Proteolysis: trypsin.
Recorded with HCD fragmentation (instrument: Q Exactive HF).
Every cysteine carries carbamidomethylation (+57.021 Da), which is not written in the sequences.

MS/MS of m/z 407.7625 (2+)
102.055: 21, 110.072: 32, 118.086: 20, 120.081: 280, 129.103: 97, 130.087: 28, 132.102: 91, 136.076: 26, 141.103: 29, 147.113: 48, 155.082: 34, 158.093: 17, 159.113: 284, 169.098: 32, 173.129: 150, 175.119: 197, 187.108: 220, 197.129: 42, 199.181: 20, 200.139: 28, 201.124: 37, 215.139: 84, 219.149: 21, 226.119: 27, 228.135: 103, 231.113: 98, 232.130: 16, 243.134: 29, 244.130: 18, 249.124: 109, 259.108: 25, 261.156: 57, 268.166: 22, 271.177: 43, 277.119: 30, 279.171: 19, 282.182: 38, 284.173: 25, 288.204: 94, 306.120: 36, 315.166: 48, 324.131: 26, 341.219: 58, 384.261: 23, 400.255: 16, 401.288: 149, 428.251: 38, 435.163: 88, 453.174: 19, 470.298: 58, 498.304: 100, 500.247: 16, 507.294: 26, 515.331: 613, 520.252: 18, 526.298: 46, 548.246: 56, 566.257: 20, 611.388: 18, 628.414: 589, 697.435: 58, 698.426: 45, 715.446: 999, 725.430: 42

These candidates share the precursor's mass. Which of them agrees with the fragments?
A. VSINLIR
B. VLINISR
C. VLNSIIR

The peptide is VSINLIR (A). Compare the matched b and y ions: 7 for A, 2 for B and 4 for C.

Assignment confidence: 0.99
Matched peaks: 158.093 (y(1)-17); 159.113 (a(2)); 169.098 (b(2)-18); 173.129 (SI-28 internal); 175.119 (y(1)); 187.108 (b(2)); 200.139 (IN-28 internal); 201.124 (SI internal); 228.135 (IN internal); 271.177 (y(2)-17); 282.182 (b(3)-18); 288.204 (y(2)); 315.166 (SIN internal); 341.219 (INL internal); 384.261 (y(3)-17); 401.288 (y(3)); 428.251 (SINL internal); 498.304 (y(4)-17); 515.331 (y(4)); 611.388 (y(5)-17); 628.414 (y(5)); 697.435 (y(6)-18); 698.426 (y(6)-17); 715.446 (y(6))